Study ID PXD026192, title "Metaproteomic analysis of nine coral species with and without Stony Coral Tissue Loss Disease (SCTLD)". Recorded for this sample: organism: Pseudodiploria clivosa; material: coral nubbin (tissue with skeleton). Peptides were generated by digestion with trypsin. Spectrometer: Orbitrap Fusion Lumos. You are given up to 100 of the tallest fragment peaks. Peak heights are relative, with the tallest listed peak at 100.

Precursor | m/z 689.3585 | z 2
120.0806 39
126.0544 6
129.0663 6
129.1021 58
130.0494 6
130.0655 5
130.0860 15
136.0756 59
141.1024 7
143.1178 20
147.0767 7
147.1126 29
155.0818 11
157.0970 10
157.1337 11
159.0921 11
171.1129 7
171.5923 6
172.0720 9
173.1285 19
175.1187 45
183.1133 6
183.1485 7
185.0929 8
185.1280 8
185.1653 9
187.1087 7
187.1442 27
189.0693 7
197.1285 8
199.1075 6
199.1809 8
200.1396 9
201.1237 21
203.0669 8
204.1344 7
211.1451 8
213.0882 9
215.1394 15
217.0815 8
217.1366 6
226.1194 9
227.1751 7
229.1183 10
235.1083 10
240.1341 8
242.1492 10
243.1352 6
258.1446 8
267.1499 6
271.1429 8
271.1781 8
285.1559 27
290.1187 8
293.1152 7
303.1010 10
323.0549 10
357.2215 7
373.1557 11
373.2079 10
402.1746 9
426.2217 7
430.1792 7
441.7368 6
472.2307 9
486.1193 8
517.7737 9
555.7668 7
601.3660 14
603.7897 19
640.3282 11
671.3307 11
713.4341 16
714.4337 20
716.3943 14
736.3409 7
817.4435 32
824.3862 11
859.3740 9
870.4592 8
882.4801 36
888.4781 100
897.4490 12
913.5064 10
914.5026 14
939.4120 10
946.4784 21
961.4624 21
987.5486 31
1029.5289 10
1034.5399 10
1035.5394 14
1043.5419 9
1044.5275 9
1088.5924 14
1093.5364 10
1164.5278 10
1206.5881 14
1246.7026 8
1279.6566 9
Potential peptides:
1. MGTTVATN[+0.9840]ALLER: confident, 99%
Modifications: deamidation on N8; Chemical formula: C57H100N16O21S; Theoretical neutral mass: 1376.6970 Da; Backbone bonds with an ion: 9 of 12; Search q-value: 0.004; Neutral mass: 1376.702 Da
Peak labels:
ion	m/z
y1	175.1187
b2	189.0693
b3	290.1187
b4-H2O	373.1557
int. TTVA	373.2079
y5	601.3660
y6	716.3943
y7	817.4435
y8-H2O	870.4592
y8	888.4781
b10	961.4624
y9	987.5486
y10	1088.5924